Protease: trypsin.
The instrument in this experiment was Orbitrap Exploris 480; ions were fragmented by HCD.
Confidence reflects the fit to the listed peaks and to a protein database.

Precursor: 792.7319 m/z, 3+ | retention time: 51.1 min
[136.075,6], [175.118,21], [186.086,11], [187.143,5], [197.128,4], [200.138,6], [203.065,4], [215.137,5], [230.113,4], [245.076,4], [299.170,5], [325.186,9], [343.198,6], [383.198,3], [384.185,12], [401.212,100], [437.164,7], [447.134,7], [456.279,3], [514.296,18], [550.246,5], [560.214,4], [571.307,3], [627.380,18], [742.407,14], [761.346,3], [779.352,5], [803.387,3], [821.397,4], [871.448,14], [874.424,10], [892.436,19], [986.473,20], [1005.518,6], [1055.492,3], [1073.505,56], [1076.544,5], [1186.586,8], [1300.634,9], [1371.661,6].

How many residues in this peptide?
Its length is 21 residues.

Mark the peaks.
y(3) = 401.212, y(9) = 1073.505, y(1) = 175.118, y(8) = 986.473, b(8) = 892.436, y(4) = 514.296, y(5) = 627.380, y(7) = 871.448, y(6) = 742.407, y(3)-NH3 = 384.185, internal AN = 186.086, b(8)-H2O = 874.424, b(3)-H2O = 325.186, y(11) = 1300.634, y(10) = 1186.586, internal DSYA = 437.164, internal SDED = 447.134, b(3) = 343.198, y(12) = 1371.661, Imm-Y = 136.075, b(9) = 1005.518, a(2) = 187.143, b(2) = 215.137, internal IAN = 299.170, internal TQ = 230.113, b(7) = 821.397, b(2)-H2O = 197.128, internal DE = 245.076, internal DS = 203.065, b(7)-H2O = 803.387, b(4) = 456.279, y(9)-H2O = 1055.492, y(3)-H2O = 383.198, b(5) = 571.307

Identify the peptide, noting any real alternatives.
LTQIDSYAIANISDEDLIPER
Posterior probability: 99%
Alternatives: n/a

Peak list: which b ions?
b2, b3, b4, b5, b7, b8 and b9.